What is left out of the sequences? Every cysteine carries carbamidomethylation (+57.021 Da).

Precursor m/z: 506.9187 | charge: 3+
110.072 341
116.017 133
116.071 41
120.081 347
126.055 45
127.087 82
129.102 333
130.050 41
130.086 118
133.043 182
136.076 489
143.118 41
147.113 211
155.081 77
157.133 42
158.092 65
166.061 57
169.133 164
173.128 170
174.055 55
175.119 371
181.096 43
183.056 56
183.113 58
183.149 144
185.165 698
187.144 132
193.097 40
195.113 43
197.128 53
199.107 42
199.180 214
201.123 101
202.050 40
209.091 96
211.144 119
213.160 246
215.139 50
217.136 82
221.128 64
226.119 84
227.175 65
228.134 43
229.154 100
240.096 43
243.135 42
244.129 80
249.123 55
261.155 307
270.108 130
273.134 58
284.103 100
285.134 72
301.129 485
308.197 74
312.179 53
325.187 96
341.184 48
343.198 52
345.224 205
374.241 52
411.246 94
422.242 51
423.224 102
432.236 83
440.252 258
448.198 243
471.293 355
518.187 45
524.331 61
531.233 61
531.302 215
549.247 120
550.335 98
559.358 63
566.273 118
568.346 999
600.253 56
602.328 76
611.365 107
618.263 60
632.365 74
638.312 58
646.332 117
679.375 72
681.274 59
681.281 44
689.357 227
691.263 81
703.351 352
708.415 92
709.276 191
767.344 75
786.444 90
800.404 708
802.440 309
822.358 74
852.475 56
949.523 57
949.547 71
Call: YHFTCLEPPLNK 99%
Mass error: +0.4 ppm
Intensity explained: 39%
Observed mass: 1517.734 Da
What each peak is:
Imm-H: 110.072
Imm-F: 120.081
y1-H2O: 129.102
y1-NH3: 130.086
Imm-C(cam): 133.043
Imm-Y: 136.076
y1: 147.113
y2-NH3: 244.129
y2: 261.155
a2: 273.134
b2: 301.129
PPL internal: 308.197
PLN internal: 325.187
y3: 374.241
PPLN internal: 422.242
b3: 448.198
y4: 471.293
b4-H2O: 531.233
b4: 549.247
y5: 568.346
y6-H2O: 679.375
a5: 681.281
b5-H2O: 691.263
b5: 709.276
b6: 822.358

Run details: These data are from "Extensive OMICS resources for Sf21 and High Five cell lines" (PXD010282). Species in the dataset: Spodoptera frugiperda and Trichoplusia ni. Experimental condition: strain: Sf21; material: cells; extract: tryptic peptides, high pH reversed-phase prefractionated; method: MaxQuant Andromeda peak list, HCD FTMS. Enzyme used for proteolysis: trypsin. These are deconvoluted peaks, so an ion of higher charge, the precursor included, can appear at its 1+ m/z.